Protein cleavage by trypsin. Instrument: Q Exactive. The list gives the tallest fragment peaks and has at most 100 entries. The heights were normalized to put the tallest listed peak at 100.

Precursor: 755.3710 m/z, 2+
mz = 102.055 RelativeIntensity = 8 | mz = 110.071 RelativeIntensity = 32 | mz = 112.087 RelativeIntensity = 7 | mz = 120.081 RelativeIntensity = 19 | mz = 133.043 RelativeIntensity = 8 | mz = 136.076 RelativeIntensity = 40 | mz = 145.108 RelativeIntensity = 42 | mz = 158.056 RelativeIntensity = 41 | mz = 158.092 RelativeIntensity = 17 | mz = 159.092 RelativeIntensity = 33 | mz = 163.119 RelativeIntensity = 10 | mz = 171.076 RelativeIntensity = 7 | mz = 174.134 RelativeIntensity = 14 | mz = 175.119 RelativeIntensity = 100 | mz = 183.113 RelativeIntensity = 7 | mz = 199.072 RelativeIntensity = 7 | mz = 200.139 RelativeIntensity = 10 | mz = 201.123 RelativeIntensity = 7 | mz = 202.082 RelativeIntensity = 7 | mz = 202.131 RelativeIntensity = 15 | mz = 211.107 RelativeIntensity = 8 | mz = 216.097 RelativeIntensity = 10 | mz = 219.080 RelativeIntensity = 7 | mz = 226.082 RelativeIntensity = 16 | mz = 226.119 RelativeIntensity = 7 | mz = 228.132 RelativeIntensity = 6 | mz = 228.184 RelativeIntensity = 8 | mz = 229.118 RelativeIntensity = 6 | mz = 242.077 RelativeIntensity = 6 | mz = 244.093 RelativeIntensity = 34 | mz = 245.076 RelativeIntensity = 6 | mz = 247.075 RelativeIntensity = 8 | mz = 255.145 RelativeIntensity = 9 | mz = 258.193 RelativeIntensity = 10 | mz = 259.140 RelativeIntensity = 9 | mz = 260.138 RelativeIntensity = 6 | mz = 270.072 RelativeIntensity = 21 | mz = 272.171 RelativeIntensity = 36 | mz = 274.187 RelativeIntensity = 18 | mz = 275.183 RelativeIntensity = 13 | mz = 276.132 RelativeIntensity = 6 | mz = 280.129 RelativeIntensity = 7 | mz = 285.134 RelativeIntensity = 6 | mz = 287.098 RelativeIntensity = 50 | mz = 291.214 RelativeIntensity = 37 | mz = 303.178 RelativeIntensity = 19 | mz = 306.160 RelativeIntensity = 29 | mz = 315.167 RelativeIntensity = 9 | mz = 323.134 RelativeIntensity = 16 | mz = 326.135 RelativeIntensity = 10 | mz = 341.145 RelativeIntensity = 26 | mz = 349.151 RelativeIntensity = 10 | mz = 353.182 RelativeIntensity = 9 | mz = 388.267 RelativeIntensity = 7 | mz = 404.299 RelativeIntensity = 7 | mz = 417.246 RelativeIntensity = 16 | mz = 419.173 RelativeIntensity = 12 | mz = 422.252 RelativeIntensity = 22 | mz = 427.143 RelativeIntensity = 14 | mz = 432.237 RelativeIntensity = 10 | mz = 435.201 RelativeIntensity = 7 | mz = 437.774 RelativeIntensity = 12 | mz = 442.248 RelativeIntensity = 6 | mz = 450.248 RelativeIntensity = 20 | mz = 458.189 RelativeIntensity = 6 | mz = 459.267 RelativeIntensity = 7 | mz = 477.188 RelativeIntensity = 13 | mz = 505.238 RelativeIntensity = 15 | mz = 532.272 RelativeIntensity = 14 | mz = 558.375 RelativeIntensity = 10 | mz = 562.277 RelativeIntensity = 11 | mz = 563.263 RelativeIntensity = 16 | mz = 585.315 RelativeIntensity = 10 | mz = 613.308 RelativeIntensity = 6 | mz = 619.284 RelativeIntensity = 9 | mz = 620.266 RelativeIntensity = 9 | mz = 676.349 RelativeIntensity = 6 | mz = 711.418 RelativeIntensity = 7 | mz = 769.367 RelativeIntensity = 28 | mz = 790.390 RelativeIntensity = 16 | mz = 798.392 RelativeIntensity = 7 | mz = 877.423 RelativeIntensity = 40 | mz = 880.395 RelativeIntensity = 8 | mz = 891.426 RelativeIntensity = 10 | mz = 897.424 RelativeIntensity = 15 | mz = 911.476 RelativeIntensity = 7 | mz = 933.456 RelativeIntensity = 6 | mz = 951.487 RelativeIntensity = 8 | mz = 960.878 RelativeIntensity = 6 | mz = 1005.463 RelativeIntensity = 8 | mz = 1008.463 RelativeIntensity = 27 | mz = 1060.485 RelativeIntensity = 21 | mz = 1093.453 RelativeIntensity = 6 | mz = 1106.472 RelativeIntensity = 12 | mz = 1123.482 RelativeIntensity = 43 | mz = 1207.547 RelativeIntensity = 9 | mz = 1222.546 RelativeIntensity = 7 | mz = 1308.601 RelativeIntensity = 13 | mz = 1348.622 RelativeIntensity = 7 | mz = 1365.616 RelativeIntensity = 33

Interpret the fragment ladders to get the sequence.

Since the precursor at m/z 755.3710 has charge 2+, its neutral mass is 1508.727 Da.

y series, C-terminal residue first, counted from water plus a proton (19.018):
y1 175.119: +156.101 = R
y(n) 769.367: +594.248 = a stretch of undetermined residues
y(n) 897.424: +128.057 = Q
y(n) 1060.485: +163.061 = Y
y(n) 1207.547: +147.062 = F
y(n) 1308.601: +101.054 = T
Difference between MH+ and the last y ion: 201.13 = G with the terminal +144.10

Reading from the N-terminal end, the b series starts at a proton (1.007):
b1 202.131: +201.124 = G with the terminal +144.10
b2 303.178: +101.047 = T
b3 450.248: +147.070 = F
b4 613.308: +163.060 = Y
b6 798.392: +185.084 = a mass that would fit A + N, or G + Q

From b 798.392, y 769.367 and the neutral mass: 57.02 = G
From b 798.392, y 175.119 and the neutral mass: 537.23 = a stretch of undetermined residues

These steps get as far as [+144.1021]-GTFYQG<537.23>R, leaving the gaps open.

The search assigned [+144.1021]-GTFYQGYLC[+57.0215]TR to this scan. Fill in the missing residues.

YLC[+57.0215]T weighs 537.226, for the gap of 537.23.
Whole peptide: calculated 1508.720 Da, measured 1508.727.

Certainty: 90%
Annotated peaks: 175.119: y1+, 145.108: intact tag, 136.076: Imm-Y, 769.367: y6+, 422.252: a3+, 1060.485: y8+, 450.248: b3+, 120.081: Imm-F, 303.178: b2+, 158.092: y1-NH3+, 202.131: b1+, 897.424: y7+, 174.134: a1+, 275.183: a2+, 1308.601: y10+, 419.173: y3-NH3+, 585.315: a4+, 432.237: b3-H2O+, 349.151: YQG internal, 1207.547: y9+, 259.140: y2-NH3+, 880.395: y7-NH3+, 133.043: Imm-C(cam), 798.392: b6+, 112.087: Imm-R-NH3, 613.308: b4+